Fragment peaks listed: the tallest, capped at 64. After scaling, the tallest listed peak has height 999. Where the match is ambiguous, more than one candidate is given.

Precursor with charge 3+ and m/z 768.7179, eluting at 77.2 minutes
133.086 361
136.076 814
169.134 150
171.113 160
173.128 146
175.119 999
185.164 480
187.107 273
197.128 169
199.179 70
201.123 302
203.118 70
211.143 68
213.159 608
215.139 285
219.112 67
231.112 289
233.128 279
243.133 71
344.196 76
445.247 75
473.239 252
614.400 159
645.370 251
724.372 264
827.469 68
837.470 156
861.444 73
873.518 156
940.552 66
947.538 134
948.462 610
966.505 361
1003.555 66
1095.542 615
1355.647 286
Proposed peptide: LVIFGAGSGM[Oxidation]PYFSTDTVAAQR [highly likely, 90%]
Modified residues: oxidation on M10 | Molecular formula: C103H158N26O32S | Calculated monoisotopic mass: 2303.1256 Da | Explained intensity: 58% | Backbone bonds with an ion: 8 of 21 | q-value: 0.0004 | Observed mass: 2303.132 Da | Order taken from the database: L1-V2, I3-M10, P11-Y12, T15-D16, T17-V18, A19-Q21
Marked peaks:
y1 175.12
Imm-Y 136.08
y10 1095.54
y9 948.46
b2 213.16
a2 185.16
internal TV 201.12
y12 1355.65
y6 645.37
internal VA 171.11
internal TV-CO 173.13
y4 445.25
y8 861.44

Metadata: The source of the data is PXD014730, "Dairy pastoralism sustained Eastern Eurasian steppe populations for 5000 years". Ancient dental calculus from individuals at archaeological sites in the Eastern Eurasian steppe was analysed by shotgun proteomics to detect dietary milk proteins. The aim was to date the onset of ruminant and horse dairying across about 5000 years. The proteins had been digested by trypsin. These spectra were measured on Q Exactive.